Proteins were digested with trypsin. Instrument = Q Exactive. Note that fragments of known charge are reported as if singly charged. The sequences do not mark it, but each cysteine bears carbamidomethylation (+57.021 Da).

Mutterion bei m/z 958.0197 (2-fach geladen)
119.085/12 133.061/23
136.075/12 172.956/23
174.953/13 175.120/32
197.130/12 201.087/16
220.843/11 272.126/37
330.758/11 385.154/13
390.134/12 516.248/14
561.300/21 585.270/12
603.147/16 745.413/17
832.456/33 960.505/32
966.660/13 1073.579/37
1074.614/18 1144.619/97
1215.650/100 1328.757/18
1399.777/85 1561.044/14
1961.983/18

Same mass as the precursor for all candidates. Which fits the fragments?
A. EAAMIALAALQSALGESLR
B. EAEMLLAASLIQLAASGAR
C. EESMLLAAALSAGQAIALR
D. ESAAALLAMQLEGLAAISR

Option A, EAAMIALAALQSALGESLR. Matched b and y ions by option: 13 for A, 2 for B, 1 for C and 1 for D.

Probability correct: 99%
Assigned peaks: 175.120 y1 | 561.300 y5 | 745.413 y7 | 832.456 y8 | 960.505 y9 | 1073.579 y10 | 1144.619 y11 | 1215.650 y12 | 1328.757 y13 | 1399.777 y14 | 201.087 b2 | 272.126 b3 | 516.248 b5 | 385.154 b4-H2O